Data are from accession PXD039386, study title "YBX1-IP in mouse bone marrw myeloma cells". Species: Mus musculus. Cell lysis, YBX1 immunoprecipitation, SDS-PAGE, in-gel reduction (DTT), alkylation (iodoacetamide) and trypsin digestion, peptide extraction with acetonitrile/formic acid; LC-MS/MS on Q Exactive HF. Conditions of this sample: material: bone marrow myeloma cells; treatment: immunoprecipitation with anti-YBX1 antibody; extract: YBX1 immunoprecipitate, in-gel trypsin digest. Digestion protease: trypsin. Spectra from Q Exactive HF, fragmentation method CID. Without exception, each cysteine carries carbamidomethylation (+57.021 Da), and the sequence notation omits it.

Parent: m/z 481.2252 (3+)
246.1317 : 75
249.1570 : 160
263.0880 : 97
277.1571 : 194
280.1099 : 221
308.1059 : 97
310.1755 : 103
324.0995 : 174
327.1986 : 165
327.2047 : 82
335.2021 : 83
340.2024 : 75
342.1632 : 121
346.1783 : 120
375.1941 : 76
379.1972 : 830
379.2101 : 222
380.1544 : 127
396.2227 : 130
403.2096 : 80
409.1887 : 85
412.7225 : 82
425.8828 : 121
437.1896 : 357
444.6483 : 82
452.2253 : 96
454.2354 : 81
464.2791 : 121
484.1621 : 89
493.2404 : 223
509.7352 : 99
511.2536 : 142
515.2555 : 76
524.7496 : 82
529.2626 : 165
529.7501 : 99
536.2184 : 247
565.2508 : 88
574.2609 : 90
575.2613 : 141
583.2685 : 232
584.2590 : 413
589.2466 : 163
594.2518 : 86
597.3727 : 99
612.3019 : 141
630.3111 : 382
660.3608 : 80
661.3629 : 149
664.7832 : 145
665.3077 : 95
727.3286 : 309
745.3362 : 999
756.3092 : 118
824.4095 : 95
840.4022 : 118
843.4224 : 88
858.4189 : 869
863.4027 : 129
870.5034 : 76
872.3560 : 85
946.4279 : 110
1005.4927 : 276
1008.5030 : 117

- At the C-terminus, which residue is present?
  That is lysine (K).

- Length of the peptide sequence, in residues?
  It has 10 residues.

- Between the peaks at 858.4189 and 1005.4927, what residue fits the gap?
  The residue mass of phenylalanine (F) is 147.0684, which matches the gap of 147.0738.

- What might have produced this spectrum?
  LYCFQCFLYK
Confidence: 0.98

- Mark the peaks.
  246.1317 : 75 [n/a]
249.1570 : 160 [a2]
263.0880 : 97 [n/a]
277.1571 : 194 [b2]
280.1099 : 221 [n/a]
308.1059 : 97 [n/a]
310.1755 : 103 [y2]
324.0995 : 174 [n/a]
327.1986 : 165 [n/a]
327.2047 : 82 [n/a]
335.2021 : 83 [n/a]
340.2024 : 75 [n/a]
342.1632 : 121 [n/a]
346.1783 : 120 [n/a]
375.1941 : 76 [n/a]
379.1972 : 830 [n/a]
379.2101 : 222 [n/a]
380.1544 : 127 [n/a]
396.2227 : 130 [n/a]
403.2096 : 80 [n/a]
409.1887 : 85 [a3]
412.7225 : 82 [n/a]
425.8828 : 121 [n/a]
437.1896 : 357 [b3]
444.6483 : 82 [n/a]
452.2253 : 96 [n/a]
454.2354 : 81 [n/a]
464.2791 : 121 [n/a]
484.1621 : 89 [n/a]
493.2404 : 223 [n/a]
509.7352 : 99 [n/a]
511.2536 : 142 [n/a]
515.2555 : 76 [n/a]
524.7496 : 82 [n/a]
529.2626 : 165 [n/a]
529.7501 : 99 [n/a]
536.2184 : 247 [n/a]
565.2508 : 88 [n/a]
574.2609 : 90 [n/a]
575.2613 : 141 [n/a]
583.2685 : 232 [y8++]
584.2590 : 413 [b4]
589.2466 : 163 [n/a]
594.2518 : 86 [n/a]
597.3727 : 99 [n/a]
612.3019 : 141 [n/a]
630.3111 : 382 [n/a]
660.3608 : 80 [n/a]
661.3629 : 149 [n/a]
664.7832 : 145 [n/a]
665.3077 : 95 [n/a]
727.3286 : 309 [n/a]
745.3362 : 999 [n/a]
756.3092 : 118 [n/a]
824.4095 : 95 [n/a]
840.4022 : 118 [n/a]
843.4224 : 88 [n/a]
858.4189 : 869 [y6]
863.4027 : 129 [n/a]
870.5034 : 76 [n/a]
872.3560 : 85 [b6]
946.4279 : 110 [n/a]
1005.4927 : 276 [y7]
1008.5030 : 117 [n/a]

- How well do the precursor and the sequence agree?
  The m/z should be 481.2263 in theory, so the error is -2.2 ppm.